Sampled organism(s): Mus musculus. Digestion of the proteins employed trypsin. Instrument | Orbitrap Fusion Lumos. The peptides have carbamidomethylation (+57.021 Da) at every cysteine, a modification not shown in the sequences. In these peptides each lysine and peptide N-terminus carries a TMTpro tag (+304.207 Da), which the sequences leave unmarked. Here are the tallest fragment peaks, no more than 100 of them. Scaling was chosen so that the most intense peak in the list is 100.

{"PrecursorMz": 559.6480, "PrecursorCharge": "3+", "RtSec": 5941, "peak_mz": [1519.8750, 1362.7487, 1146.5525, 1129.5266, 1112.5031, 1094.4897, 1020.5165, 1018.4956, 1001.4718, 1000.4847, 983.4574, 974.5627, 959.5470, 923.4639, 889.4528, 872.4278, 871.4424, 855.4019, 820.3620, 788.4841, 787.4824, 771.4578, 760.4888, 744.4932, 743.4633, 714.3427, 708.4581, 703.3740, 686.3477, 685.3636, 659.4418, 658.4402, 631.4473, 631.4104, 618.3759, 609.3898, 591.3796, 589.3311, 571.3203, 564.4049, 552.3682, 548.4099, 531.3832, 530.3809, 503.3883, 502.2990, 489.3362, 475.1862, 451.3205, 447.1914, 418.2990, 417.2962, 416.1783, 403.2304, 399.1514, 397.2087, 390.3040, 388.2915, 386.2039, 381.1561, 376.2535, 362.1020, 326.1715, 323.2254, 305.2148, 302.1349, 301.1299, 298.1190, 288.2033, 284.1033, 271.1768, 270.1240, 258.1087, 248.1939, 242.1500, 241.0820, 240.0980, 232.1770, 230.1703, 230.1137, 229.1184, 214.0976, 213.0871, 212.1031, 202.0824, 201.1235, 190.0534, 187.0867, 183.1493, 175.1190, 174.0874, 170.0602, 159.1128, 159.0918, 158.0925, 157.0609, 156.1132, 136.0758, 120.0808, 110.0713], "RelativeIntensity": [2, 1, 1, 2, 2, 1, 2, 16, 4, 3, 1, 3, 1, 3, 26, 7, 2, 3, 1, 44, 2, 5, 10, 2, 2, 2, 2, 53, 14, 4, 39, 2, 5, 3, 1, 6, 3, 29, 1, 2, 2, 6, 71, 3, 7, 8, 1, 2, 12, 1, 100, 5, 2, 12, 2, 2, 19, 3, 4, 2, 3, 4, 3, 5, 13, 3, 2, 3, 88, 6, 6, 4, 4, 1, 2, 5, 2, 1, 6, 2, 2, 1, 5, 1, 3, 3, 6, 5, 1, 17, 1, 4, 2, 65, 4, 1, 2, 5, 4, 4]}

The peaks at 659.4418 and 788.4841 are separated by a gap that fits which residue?
The spacing of 129.0423 matches glutamate (E), whose residue mass is 129.0426.

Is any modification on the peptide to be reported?
No, none.

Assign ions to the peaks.
158.0925 y1-NH3, 159.0918 Imm-W, 174.0874 int. NS-CO, 175.1190 y1, 201.1235 int. DL-CO, 202.0824 int. NS, 229.1184 int. DL, 230.1137 int. QE-CO, 240.0980 int. QE-H2O, 242.1500 int. IQ, 258.1087 int. QE, 271.1768 y2-NH3, 288.2033 y2, 301.1299 int. WN, 302.1349 int. SVD, 305.2148 intact tag, 386.2039 y3-NH3, 390.3040 a1, 403.2304 y3, 416.1783 int. NSVD, 418.2990 b1, 502.2990 y4, 503.3883 a2, 531.3832 b2, 571.3203 y5-H2O, 589.3311 y5, 631.4473 a3, 659.4418 b3, 685.3636 y6-H2O, 686.3477 y6-NH3, 703.3740 y6, 760.4888 a4, 771.4578 b4-NH3, 788.4841 b4, 871.4424 y7-H2O, 872.4278 y7-NH3, 889.4528 y7, 974.5627 b5, 1000.4847 y8-H2O, 1001.4718 y8-NH3, 1018.4956 y8, 1129.5266 y9-NH3, 1146.5525 y9

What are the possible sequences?
LIQEWNSVDLR (very strong)

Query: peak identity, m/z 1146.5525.
m/z: 1146.5525 | Ion: y9 | Description: the last 9 residues (QEWNSVDLR), charge 1+